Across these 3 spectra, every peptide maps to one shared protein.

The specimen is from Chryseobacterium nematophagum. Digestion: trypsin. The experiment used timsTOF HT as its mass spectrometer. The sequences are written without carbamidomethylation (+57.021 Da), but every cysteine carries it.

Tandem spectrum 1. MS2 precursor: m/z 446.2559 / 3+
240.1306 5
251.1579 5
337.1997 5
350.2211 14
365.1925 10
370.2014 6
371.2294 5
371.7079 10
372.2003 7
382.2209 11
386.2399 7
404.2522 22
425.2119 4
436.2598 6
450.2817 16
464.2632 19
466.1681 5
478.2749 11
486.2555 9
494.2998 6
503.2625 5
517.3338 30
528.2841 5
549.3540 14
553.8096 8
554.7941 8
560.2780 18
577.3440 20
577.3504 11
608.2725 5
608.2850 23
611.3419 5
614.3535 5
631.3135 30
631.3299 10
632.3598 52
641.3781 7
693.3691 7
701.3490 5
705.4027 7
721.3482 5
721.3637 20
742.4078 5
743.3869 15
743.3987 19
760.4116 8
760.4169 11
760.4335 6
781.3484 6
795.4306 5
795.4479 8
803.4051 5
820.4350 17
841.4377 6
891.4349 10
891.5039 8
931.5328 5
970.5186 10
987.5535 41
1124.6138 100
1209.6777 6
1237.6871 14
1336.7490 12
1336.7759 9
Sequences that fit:
1. VLHGGIQDLKEK (confident)
Interpreted peaks: b3 350.22; int LHGG 365.19; int LKE 371.23; y6-18(2+) 371.71; y6-17(2+) 372.20; y3-18 386.24; y3 404.25; b5 464.26; int DLKE 486.26; y4 517.33; a6 549.35; y10-18(2+) 553.81; b6 577.34; y5-18 614.35; y5 632.36; b7 705.40; y6-18 742.41; y6-17 743.40; y6 760.42; b8-17 803.41; b8 820.44; y9-17 970.52; y9 987.55; y10 1124.61; y11 1237.69

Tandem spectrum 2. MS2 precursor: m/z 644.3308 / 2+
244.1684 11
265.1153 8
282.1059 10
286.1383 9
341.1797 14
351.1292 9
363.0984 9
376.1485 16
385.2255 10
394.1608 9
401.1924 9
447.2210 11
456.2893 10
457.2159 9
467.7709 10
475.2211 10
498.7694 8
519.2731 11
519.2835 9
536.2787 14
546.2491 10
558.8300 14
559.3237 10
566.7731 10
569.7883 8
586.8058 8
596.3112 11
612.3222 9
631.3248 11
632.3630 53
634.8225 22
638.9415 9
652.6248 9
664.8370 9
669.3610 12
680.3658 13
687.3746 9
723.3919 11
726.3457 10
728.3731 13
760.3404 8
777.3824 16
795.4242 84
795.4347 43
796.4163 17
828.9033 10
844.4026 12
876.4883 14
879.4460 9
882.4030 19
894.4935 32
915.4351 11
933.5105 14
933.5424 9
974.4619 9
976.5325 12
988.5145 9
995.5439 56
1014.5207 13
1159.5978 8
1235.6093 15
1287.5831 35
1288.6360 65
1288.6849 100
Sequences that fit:
1. EYTVYIDGISK (confident)
Interpreted peaks: a2 265.12; int IDG 286.14; b3-18 376.15; b3 394.16; b4-18 475.22; y5 519.27; y6 632.36; y7 795.42; y8-18 876.49; y8 894.49; y9 995.54

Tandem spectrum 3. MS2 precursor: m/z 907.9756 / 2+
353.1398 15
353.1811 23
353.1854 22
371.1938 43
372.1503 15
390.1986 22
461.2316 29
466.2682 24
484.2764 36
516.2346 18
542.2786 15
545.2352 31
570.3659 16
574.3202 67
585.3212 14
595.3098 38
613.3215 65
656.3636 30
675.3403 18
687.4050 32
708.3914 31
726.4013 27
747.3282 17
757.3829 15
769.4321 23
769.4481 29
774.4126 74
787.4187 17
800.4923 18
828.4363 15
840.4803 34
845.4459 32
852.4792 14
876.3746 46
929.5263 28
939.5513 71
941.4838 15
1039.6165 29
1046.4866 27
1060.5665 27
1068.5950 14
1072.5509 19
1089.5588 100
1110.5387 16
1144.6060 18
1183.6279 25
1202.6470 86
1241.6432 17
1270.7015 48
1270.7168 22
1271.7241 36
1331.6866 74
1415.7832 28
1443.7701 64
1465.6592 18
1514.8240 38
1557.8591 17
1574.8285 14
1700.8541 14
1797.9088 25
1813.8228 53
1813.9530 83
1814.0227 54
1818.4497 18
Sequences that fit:
1. EQLLEICELILAENK (fairly confident)
Interpreted peaks: b3-18 353.18; b3 371.19; y3 390.20; y4 461.23; b4-18 466.27; b4 484.28; y5 574.32; a5 585.32; b5-18 595.31; b5 613.32; y6 687.41; b6-18 708.39; b6 726.40; y7 800.49; y8 929.53; y9 1089.56; b9-18 1110.54; y10 1202.65; b10 1241.64; y11 1331.69; y13 1557.86
Probable second peptide in the scan: ADNPFPLPVDQIVFDK (2+), giving b5 545.24; y9 1060.57; y11 1270.70; y13 1514.82

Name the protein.
Aminotransferase class I/II-fold pyridoxal phosphate-dependent enzyme (D1632_11650, A0A3M7L6C9).

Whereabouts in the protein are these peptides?
EQLLEICELILAENK (184-198), EYTVYIDGISK (236-246), VLHGGIQDLKEK (314-325).

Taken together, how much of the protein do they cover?
Residues covered: 38; residues in the protein: 417; coverage: 9%.